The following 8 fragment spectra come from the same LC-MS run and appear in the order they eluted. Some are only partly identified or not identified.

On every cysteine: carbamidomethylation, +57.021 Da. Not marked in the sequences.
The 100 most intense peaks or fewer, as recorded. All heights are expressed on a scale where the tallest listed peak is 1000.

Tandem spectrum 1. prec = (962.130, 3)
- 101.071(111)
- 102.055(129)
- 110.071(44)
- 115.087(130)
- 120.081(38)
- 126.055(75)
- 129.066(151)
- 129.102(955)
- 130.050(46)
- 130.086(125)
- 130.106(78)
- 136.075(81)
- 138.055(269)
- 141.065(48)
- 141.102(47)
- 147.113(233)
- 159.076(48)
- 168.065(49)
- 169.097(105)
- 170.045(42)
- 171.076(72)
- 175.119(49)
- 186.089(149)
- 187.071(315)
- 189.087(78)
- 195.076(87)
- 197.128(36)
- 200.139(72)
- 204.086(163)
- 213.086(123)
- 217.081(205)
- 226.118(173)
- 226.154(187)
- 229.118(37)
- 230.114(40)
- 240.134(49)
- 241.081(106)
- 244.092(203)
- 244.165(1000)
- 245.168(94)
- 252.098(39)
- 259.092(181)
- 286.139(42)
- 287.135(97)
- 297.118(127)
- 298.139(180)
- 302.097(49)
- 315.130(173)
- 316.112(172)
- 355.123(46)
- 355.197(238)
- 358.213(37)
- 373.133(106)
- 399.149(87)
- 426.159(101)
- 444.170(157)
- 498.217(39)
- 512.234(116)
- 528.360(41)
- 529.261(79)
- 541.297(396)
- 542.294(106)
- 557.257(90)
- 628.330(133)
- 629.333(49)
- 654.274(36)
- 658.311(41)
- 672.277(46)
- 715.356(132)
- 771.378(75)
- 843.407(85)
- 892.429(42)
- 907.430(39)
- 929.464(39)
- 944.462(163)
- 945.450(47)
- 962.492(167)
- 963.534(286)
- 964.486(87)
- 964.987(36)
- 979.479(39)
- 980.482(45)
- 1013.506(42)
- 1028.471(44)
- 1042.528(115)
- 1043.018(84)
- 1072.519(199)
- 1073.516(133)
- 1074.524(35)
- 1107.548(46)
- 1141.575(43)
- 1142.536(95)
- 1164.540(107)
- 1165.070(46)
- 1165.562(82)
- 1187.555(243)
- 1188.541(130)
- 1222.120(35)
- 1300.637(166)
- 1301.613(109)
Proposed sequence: AGGEELDEGVAKDNAKIDGATQSSPAEPK (confidence 99%)
PTMs: none | Monoisotopic mass: 2883.3734 Da | Cleavages seen: 19 of 28
Assigned peaks:
mz,ion
244.165,y2
129.102,y1-H2O
541.297,y5
187.071,internal-GE
1187.555,y12
355.197,y3-H2O
147.113,y1
244.092,internal-GGE
1072.519,y11
226.154,y2-H2O
259.092,internal-EE
298.139,internal-PAE
315.130,b4
316.112,internal-GEE
1300.637,y13
944.462,y9
444.170,b5
129.066,b2
186.089,b3
628.330,y6
1073.516,y11 13C
715.356,y7
102.055,immonium E
297.118,b4-H2O
130.086,y1-NH3
1042.528,y21++
101.071,a2
241.081,internal-EE-H2O
373.133,internal-GGEE
169.097,internal-PA
426.159,b5-H2O
287.135,a4
245.168,y2 13C
557.257,b6
964.486,y19++
843.407,y8
529.261,a6
130.106,y1-H2O 13C
200.139,internal-AK
302.097,internal-DEG
629.333,y6 13C
159.076,internal-GE-CO
141.102,internal-PA-CO
672.277,b7
1028.471,b11
286.139,internal-EGV
230.114,internal-TQ
229.118,internal-LD
654.274,b7-H2O
964.987,y19++ 13C
1074.524,y11 13C2

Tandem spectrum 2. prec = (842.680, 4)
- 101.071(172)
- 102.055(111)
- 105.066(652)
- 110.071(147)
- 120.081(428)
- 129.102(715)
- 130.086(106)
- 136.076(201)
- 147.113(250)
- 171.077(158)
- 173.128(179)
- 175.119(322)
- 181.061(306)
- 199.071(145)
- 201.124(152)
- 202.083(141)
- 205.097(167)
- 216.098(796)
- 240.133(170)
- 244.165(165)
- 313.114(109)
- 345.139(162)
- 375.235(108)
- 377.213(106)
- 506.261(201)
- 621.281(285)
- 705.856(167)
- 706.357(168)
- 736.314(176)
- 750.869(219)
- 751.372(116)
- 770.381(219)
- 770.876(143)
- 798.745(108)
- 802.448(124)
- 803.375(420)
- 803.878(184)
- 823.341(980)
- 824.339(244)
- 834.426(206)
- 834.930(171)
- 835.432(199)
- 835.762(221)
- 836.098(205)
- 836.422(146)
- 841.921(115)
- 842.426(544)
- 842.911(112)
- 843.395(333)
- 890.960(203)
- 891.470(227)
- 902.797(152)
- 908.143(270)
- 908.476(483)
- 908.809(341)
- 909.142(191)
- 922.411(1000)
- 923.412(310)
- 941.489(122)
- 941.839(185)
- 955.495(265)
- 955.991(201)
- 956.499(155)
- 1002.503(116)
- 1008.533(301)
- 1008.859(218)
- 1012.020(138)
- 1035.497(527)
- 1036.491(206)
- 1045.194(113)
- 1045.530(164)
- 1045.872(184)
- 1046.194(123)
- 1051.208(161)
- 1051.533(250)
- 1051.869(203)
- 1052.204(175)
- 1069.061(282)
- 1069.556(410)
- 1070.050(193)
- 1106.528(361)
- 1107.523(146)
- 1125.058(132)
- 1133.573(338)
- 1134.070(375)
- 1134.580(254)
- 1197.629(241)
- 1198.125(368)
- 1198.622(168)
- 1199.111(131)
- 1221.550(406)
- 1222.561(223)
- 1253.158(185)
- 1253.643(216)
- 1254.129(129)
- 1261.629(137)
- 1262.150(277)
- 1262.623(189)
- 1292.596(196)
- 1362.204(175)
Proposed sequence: SQESNVSIQKENLELKEHIRQNEEELSR at M+1 (confidence 90%)
PTMs: none | Monoisotopic mass: 3365.6811 Da | Cleavages seen: 15 of 27
Assigned peaks:
mz,ion
216.098,b2
842.426,prec++++
908.476,y22+++ 13C
1069.556,y17++ 13C
1134.070,y18++ 13C
1198.125,y19++ 13C
908.809,y22+++ 13C2
1133.573,y18++
175.119,y1
1069.061,y17++
908.143,y22+++
955.495,y15++
1134.580,y18++ 13C2
1051.533,y26+++ 13C
1197.629,y19++
770.381,y12++
834.426,y13++
890.960,y14++
1051.869,y26+++ 13C2
955.991,y15++ 13C
835.432,y13++ 13C2
1070.050,y17++ 13C2
909.142,y22+++ 13C3
1253.158,y20-NH3++
1052.204,y26+++ 13C3
101.071,immonium Q
834.930,y13++ 13C
1198.622,y19++ 13C2
706.357,y11++ 13C
705.856,y11++
345.139,b3
1051.208,y26+++
956.499,y15++ 13C2
110.071,immonium H
199.071,b2-NH3
770.876,y12++ 13C
1012.020,y16++
1261.629,y20++
1125.058,y18-NH3++
102.055,immonium E
375.235,y3
798.745,y19+++

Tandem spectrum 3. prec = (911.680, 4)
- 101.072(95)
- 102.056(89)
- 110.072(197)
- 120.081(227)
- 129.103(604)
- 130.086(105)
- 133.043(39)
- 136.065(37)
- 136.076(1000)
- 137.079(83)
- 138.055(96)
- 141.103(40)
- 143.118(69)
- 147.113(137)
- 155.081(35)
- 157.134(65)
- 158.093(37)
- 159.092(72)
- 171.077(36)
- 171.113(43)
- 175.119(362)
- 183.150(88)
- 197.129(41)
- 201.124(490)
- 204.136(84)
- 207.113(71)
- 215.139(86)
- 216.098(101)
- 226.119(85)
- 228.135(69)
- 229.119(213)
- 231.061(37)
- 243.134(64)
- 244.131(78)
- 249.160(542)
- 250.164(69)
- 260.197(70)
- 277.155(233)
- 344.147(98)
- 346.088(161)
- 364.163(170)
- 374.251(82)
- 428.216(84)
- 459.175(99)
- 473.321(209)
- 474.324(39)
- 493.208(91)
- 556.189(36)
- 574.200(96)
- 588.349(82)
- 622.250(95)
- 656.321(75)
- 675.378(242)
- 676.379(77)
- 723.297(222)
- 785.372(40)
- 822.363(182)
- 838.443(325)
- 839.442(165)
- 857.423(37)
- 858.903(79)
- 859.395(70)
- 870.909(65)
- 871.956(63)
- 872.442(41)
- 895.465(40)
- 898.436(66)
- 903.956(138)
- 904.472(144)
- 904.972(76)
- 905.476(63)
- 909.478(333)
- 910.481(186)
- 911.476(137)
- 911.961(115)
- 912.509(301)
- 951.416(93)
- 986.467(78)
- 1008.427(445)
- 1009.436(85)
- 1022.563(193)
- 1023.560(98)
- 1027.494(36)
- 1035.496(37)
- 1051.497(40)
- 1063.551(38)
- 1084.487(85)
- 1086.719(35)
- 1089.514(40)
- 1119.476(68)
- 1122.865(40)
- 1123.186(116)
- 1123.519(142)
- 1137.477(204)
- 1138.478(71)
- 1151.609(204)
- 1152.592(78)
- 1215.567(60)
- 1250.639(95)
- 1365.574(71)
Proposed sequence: YLTNAYSRDEFTNTCPSDKEVEIAYSDVAKR at M+1 (confidence 70%) / YLTNAYSRDEFTN(deam)TCPSDKEVEIAYSDVAKR (confidence 10%) / YLTN(deam)AYSRDEFTNTCPSDKEVEIAYSDVAKR (confidence 5%)
Assigned peaks (top candidate):
mz,ion
136.076,immonium Y
249.160,a2
175.119,y1
909.478,y8
838.443,y7
675.378,y6
277.155,b2
120.081,immonium F
473.321,y4
1151.609,y10
1022.563,y9
910.481,y8 13C
839.442,y7 13C
903.956,y16++
911.476,y8 13C2
1023.560,y9 13C
102.056,immonium E
1084.487,b9
428.216,internal-PSDK
137.079,immonium Y 13C
588.349,y5
374.251,y3
676.379,y6 13C
656.321,y17+++
250.164,a2 13C
1215.567,y21++
895.465,y16-NH3++
1122.865,y29+++
133.043,immonium C(cam)
474.324,y4 13C
158.093,y1-NH3
1027.494,y26+++

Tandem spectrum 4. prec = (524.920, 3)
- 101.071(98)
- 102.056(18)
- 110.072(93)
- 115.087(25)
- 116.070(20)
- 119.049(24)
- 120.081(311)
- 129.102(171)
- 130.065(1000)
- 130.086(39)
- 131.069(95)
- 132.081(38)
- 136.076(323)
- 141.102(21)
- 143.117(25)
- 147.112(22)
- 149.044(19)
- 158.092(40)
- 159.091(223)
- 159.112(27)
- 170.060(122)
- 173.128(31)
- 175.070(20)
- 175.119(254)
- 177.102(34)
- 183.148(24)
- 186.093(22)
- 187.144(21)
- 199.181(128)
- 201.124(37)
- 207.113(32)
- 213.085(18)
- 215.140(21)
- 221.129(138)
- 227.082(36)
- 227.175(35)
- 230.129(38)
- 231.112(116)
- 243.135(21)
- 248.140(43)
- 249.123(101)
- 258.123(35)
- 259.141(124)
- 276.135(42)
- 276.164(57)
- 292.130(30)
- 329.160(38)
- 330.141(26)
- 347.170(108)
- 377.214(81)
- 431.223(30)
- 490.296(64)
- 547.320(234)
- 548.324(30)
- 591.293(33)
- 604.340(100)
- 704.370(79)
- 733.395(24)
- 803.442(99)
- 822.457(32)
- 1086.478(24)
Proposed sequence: QFAYQN(deam)SWGLTTR (confidence 55%) / QFAYQ(deam)NSWGLTTR (confidence 40%)
Same sequence; the site is what is uncertain.
Assigned peaks (top candidate):
mz,ion
136.076,immonium Y
120.081,immonium F
175.119,y1
547.320,y5
159.091,immonium W
259.141,y2-NH3
347.170,b3
101.071,a1
377.214,y3
490.296,y4
276.164,y2
248.140,a2
276.135,b2
158.092,y1-NH3
329.160,b3-H2O
258.123,b2-H2O
548.324,y5 13C
292.130,internal-YQ
330.141,b3-NH3
733.395,y6
187.144,internal-LT-CO
215.140,internal-LT

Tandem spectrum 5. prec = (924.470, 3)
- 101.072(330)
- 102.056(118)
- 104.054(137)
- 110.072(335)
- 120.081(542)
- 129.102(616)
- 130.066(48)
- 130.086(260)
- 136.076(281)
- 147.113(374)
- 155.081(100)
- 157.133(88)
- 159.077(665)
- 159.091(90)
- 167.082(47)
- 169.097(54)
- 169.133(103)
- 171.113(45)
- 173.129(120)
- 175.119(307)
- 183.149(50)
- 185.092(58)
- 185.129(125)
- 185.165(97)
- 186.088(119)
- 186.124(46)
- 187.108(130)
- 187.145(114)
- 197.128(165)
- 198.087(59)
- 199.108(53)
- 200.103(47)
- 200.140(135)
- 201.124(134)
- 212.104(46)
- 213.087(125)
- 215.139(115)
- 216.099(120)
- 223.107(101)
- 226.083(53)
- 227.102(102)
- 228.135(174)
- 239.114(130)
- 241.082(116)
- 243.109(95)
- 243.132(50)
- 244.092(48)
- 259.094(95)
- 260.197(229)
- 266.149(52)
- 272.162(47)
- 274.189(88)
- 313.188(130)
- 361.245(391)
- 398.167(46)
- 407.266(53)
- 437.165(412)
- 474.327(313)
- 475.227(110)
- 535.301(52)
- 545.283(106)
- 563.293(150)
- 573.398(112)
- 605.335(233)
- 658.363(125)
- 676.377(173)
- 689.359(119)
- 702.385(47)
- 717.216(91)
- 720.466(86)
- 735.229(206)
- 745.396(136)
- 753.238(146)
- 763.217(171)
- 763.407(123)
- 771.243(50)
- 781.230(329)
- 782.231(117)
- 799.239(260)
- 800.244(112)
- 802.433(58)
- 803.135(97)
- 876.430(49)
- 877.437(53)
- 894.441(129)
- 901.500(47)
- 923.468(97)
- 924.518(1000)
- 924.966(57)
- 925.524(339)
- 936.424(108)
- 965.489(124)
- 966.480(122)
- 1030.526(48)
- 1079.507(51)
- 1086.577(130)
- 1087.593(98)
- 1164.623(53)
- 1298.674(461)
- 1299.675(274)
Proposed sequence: HTGPGLLSMANQGQNTNNSQFVITLK at M+1 (confidence 55%) / HTGPGLLSMANQGQNTNN(deam)SQFVITLK (confidence 10%) / HTGPGLLSMANQGQNTNNSQ(deam)FVITLK (confidence 10%) / HTGPGLLSMANQGQNTN(deam)NSQFVITLK (confidence 10%) / other (confidence 15%)
Assigned peaks (top candidate):
mz,ion
129.102,y1-H2O
120.081,immonium F
361.245,y3
147.113,y1
110.072,immonium H
101.072,immonium Q
474.327,y4
130.086,y1-NH3
260.197,y2
676.377,b7
563.293,b6
104.054,immonium M
745.396,b8-H2O
239.114,b2
658.363,b7-H2O
965.489,b10
763.407,b8
573.398,y5
545.283,b6-H2O
720.466,y6
535.301,a6
212.104,internal-GPG

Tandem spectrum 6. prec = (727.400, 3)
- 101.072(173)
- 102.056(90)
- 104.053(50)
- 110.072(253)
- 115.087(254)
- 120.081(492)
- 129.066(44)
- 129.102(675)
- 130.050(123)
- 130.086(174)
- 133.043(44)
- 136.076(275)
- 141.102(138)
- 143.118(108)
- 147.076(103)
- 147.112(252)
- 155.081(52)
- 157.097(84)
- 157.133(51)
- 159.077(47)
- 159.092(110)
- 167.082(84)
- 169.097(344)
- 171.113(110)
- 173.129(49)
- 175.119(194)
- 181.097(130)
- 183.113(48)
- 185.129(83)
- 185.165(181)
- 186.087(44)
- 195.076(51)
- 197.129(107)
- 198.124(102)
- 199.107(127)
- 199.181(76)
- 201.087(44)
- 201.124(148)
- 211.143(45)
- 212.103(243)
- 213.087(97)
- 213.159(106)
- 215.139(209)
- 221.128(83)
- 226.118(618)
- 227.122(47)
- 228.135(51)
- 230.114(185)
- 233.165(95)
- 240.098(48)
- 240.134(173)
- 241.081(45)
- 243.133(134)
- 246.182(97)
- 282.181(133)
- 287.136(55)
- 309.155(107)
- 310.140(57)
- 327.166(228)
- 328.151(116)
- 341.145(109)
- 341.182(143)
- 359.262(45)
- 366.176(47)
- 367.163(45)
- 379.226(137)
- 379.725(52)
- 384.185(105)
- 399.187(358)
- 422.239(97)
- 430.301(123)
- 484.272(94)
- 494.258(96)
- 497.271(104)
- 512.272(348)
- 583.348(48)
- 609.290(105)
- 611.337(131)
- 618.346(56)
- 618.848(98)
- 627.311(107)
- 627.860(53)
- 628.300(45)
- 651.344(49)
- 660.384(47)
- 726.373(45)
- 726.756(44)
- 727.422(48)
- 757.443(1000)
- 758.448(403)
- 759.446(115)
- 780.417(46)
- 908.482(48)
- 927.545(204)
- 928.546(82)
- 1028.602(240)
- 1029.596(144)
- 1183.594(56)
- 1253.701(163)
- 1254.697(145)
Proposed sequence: GSITQGTPALPQTGIPTEALVK at M+1 (confidence 70%) / GSITQ(deam)GTPALPQTGIPTEALVK (confidence 10%) / GSITQGTPALPQ(deam)TGIPTEALVK (confidence 5%)
Assigned peaks (top candidate):
mz,ion
757.443,y7
129.102,y1-H2O
758.448,y7 13C
399.187,internal-PTEA
512.272,internal-PTEAL
147.112,y1
1028.602,y10
327.166,internal-PQT
927.545,y9
130.086,y1-NH3
240.134,b3-H2O
101.072,immonium Q
1253.701,y12
1254.697,y12 13C
1029.596,y10 13C
341.182,b4-H2O
379.226,y7++
282.181,internal-PAL
611.337,internal-PTEALV
430.301,y4
328.151,internal-PTE
759.446,y7 13C2
309.155,internal-PQT-H2O
627.311,b7-H2O
384.185,internal-QGTP
497.271,internal-PQTGI
618.848,y12-NH3++
246.182,y2
102.056,immonium E
928.546,y9 13C
310.140,internal-PTE-H2O
618.346,y12-H2O++
287.136,internal-TQG
379.725,y7++ 13C
908.482,b10-H2O
660.384,y6
359.262,y3
628.300,b7-NH3

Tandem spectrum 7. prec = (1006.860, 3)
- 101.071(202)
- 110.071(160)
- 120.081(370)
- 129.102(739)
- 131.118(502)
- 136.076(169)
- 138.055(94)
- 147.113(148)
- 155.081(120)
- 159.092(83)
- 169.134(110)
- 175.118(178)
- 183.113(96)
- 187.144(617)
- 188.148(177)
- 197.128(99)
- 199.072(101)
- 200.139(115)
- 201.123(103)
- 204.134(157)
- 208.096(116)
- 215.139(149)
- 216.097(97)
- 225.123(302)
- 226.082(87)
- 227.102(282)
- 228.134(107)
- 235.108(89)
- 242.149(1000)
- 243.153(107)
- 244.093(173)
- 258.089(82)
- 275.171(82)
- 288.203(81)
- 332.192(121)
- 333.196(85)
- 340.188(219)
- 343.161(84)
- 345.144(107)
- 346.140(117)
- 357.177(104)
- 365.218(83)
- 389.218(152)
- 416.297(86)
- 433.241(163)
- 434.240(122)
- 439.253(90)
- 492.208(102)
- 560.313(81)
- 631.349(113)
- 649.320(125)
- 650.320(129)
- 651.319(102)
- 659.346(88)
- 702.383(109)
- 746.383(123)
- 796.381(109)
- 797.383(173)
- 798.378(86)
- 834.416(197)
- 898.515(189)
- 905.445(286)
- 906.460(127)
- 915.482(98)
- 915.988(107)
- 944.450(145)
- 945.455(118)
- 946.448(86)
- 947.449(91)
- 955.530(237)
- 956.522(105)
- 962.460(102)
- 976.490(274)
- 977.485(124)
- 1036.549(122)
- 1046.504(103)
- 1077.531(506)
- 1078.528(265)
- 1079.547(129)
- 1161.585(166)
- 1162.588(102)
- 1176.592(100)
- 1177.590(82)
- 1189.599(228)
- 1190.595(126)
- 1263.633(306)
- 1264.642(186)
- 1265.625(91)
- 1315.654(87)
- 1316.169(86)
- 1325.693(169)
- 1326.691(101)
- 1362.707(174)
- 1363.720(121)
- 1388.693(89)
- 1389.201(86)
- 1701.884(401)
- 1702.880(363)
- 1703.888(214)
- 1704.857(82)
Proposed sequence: LQFSEQVENIKPEIVSVTAACEELRK at M+1 (confidence 80%) / LQFSEQVEN(deam)IKPEIVSVTAACEELRK (confidence 10%)
Assigned peaks (top candidate):
mz,ion
242.149,b2
129.102,y1-H2O
1077.531,y9
1701.884,y15
120.081,immonium F
1702.880,y15 13C
1263.633,y11
225.123,b2-NH3
905.445,y7
976.490,y8
1078.528,y9 13C
340.188,internal-PEI
1703.888,y15 13C2
101.071,immonium Q
834.416,y6
1264.642,y11 13C
1362.707,y12
389.218,b3
147.113,y1
944.450,b8-NH3
650.320,b11-NH3++
977.485,y8 13C
1363.720,y12 13C
945.455,b8-NH3 13C
200.139,y3-NH3++
915.988,y16++ 13C
243.153,b2 13C
357.177,internal-EQV
492.208,internal-QFSE
1176.592,y10
915.482,y16++
439.253,internal-PEIV
1388.693,y24++
1389.201,y24++ 13C
416.297,y3
343.161,internal-VEN
1177.590,y10 13C

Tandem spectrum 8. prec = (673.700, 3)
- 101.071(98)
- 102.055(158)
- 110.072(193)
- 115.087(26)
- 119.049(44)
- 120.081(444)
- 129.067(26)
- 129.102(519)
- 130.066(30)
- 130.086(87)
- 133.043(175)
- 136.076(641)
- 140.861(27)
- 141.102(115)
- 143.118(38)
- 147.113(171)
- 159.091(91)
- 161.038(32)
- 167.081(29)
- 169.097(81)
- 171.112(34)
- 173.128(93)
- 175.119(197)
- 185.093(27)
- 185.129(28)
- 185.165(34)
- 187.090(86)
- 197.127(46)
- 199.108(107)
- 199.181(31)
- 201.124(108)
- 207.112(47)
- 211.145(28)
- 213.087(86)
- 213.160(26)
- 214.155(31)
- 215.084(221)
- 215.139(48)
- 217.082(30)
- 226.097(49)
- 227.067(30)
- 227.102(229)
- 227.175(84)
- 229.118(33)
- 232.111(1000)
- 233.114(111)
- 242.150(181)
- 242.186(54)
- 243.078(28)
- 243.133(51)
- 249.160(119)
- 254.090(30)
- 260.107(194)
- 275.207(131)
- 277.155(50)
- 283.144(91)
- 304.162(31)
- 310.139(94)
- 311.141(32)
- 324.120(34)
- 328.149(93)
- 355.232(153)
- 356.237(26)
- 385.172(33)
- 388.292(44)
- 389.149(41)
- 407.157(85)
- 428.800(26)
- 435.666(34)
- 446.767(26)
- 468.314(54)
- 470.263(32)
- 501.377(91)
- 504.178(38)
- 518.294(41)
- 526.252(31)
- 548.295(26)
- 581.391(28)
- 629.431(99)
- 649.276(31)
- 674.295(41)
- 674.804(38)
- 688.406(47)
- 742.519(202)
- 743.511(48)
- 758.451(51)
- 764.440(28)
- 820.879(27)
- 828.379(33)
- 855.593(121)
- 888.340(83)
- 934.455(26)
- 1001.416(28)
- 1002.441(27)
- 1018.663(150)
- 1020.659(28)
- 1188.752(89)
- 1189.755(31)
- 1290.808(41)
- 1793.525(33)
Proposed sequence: CVEDPETGLYLLQIIKK (confidence 99%)
PTMs: only the fixed ones | Monoisotopic mass: 2018.0758 Da | Cleavages seen: 13 of 16
Assigned peaks:
mz,ion
232.111,a2
136.076,immonium Y
129.102,y1-H2O
742.519,y6
260.107,b2
133.043,a1
147.113,y1
102.055,immonium E
355.232,internal-LLQ
1018.663,y8
275.207,y2
855.593,y7
233.114,a2 13C
629.431,y5
101.071,immonium Q
310.139,internal-PET-H2O
328.149,internal-PET
501.377,y4
1188.752,y10
130.086,y1-NH3
888.340,b8
468.314,internal-LLQI
758.451,y13++
388.292,y3
518.294,internal-YLLQ
389.149,b3
504.178,b4
385.172,internal-PETG
311.141,internal-PET-H2O 13C
1189.755,y10 13C
1001.416,b9
356.237,internal-LLQ 13C

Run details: The sample analysed here came from Homo sapiens. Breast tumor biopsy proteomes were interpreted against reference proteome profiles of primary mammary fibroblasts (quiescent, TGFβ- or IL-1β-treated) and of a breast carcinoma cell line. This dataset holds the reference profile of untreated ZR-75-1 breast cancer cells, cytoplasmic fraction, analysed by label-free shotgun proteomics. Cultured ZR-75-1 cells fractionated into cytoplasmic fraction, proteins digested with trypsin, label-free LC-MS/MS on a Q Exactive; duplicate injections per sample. Sample details: strain: ZR-75-1; material: cultured breast cancer cells; health: breast carcinoma cell line; method: label-free LC-MS/MS, Q Exactive. Protease used: trypsin. Ion dissociation was performed by HCD.